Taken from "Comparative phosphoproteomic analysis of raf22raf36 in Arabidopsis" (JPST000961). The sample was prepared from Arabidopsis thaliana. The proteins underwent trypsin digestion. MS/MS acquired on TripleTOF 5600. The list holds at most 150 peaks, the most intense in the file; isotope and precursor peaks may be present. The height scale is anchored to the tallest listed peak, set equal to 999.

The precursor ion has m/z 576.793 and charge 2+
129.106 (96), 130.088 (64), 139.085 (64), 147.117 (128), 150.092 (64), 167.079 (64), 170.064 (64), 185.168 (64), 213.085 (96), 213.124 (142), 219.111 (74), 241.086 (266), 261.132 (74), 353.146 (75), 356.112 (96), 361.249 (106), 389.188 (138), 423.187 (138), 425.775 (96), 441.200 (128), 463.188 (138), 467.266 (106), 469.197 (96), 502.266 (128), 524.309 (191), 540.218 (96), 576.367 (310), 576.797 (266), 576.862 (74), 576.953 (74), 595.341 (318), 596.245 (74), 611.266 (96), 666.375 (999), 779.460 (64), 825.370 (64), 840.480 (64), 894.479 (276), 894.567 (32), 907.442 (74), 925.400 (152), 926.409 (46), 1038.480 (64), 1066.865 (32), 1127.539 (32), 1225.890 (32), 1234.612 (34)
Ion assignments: y3 361.249, y4 524.309, y5 595.341, y6 666.375, y7 779.460, y8 894.479, y1-NH3 130.088, b2-H2O 241.086, b3-H2O 356.112, b4-H2O 469.197, b5-H2O 540.218, b6-H2O 611.266
Rank 1: EEDIAAYTIK 0.99
Molecular formula: C51H81N11O19
Calculated monoisotopic mass: 1151.5710 Da
Share of listed intensity explained: 45%
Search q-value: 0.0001
Measured neutral mass: 1151.571 Da
Residues the ladder does not order: T8-K10